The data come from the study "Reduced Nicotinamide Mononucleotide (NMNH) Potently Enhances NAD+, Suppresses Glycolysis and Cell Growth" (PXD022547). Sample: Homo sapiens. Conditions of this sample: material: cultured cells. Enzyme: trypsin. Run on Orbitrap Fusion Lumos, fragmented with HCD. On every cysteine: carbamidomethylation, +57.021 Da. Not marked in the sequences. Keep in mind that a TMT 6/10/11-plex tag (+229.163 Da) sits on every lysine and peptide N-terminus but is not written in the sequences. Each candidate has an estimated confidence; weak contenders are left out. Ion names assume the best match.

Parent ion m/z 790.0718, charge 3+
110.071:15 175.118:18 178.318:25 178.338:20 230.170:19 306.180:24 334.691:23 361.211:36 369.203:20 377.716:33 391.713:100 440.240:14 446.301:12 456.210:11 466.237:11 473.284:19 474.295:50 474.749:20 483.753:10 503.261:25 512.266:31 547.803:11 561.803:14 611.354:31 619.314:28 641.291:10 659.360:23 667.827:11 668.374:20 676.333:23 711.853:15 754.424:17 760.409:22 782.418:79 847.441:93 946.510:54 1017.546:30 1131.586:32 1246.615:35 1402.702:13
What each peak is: 175.118 [y1], 473.284 [y5], 659.360 [y6], 760.409 [y7], 847.441 [y8], 946.510 [y9], 1017.546 [y10], 1131.586 [y11], 1246.615 [y12], 1402.702 [y14], 361.211 [b1], 474.295 [b2], 611.354 [b3], 306.180 [b3++], 668.374 [b4], 334.691 [b4++], 782.418 [b5], 391.713 [b5++], 440.240 [b6++], 483.753 [b7++], 512.266 [b8++], 561.803 [b9++], 619.314 [b10++], 676.333 [b11++], 711.853 [b12++], 474.749 [b7-H2O++], 503.261 [b8-H2O++], 667.827 [b11-NH3++], 446.301 [a2], 754.424 [a5], 456.210 [PSGVD internal], 110.071 [H immonium], 230.170 [tag ion]
Peptide: MIHGNPSGVDNAVSTWGGALR
Confidence in the match: confident, 99%
Monoisotopic mass: 2367.1957 Da
Backbone bonds with an ion: 17 of 20
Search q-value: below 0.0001
Neutral mass: 2367.194 Da